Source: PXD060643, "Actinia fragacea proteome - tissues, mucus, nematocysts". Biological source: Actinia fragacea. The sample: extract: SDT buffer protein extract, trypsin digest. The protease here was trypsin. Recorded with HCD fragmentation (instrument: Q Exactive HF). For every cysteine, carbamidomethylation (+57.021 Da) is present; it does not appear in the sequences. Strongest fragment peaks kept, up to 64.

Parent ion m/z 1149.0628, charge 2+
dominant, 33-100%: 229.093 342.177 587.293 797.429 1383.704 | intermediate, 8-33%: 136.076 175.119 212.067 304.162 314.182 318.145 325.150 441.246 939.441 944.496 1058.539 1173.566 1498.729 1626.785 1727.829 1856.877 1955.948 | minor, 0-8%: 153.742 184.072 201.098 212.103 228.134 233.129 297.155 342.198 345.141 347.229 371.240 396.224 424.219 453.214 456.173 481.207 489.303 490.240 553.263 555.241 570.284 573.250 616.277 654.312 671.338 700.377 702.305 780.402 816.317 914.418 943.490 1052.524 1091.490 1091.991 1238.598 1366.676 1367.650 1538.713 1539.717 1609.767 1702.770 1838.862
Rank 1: NNIVETQDPLDNFPLPWER (0.99)
Chemical formula: C103H153N27O33
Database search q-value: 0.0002
Protein: Protein DD3-3-like (LOC116291290, A0A6P8HH88)
Neutral mass: 2296.111 Da
Peaks accounted for:
m/z 342.177: b3
m/z 229.093: b2
m/z 1383.704: y11
m/z 587.293: y4
m/z 797.429: y6
m/z 1058.539: y8
m/z 1498.729: y12
m/z 441.246: b4
m/z 1727.829: y14
m/z 1856.877: y15
m/z 175.119: y1
m/z 944.496: y7
m/z 314.182: a3
m/z 304.162: y2
m/z 1173.566: y9
m/z 1626.785: y13
m/z 1955.948: y16
m/z 212.067: b2-NH3
m/z 325.150: b3-NH3
m/z 570.284: b5
m/z 345.141: int TQD
m/z 424.219: b4-NH3
m/z 553.263: b5-NH3
m/z 1609.767: y13-NH3
m/z 1366.676: y11-NH3
m/z 700.377: y5
m/z 914.418: b8
m/z 671.338: b6
m/z 228.134: int NI
m/z 1838.862: y15-H2O
m/z 780.402: y6-NH3
m/z 490.240: y3
m/z 201.098: a2
m/z 654.312: b6-NH3